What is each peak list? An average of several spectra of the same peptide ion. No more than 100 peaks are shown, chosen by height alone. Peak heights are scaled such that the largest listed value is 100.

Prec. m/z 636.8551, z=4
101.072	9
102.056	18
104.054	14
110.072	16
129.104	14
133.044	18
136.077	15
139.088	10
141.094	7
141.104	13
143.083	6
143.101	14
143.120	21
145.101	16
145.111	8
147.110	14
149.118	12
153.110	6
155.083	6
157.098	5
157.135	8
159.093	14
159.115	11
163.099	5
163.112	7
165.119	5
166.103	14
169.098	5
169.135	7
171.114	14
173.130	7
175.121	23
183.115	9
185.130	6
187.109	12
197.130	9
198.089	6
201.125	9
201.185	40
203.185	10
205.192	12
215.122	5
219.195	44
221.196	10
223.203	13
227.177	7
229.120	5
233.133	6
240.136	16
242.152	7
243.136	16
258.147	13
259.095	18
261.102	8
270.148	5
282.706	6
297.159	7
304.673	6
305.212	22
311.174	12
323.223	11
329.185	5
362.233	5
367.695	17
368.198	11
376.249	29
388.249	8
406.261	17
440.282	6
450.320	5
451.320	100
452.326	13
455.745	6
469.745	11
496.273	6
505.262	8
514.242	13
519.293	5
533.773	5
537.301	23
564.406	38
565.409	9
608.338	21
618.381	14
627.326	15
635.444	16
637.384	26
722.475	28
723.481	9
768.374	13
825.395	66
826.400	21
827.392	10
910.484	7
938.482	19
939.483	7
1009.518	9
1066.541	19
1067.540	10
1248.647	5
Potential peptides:
1) (itraq8)-TMAC(cam)GIAGLSVAADSLSAIK(itraq8) | high, 99%
Calculated monoisotopic mass: 2543.3913 Da
Intensity explained: 40%
Protein match: Formate acetyltransferase 1 (pflB, P09373)
Residues: 522-541
Organism: Escherichia coli
Ion assignments: y1 451.320 | y2 564.406 | y2²⁺ 282.706 | y4 722.475 | b1 406.261 | b2 537.301 | b3 608.338 | b4 768.374 | b5 825.395 | b6 938.482 | b7 1009.518 | b8 1066.541 | b2-H2O 519.293 | b10-H2O 1248.647 | a6 910.484 | internal GLS-H2O 240.136 | internal GIA 242.152 | internal GLS 258.147 | internal AGLS 329.185 | imm M 104.054 | imm C(cam) 133.044 | cleaved tag 305.212 | y1+i 452.326 | y2+i 565.409 | y4+i 723.481 | b5+i 826.400 | b5+2i 827.392 | b6+i 939.483 | b8+i 1067.540

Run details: Sample organism: Escherichia coli. Ions fragmented via HCD.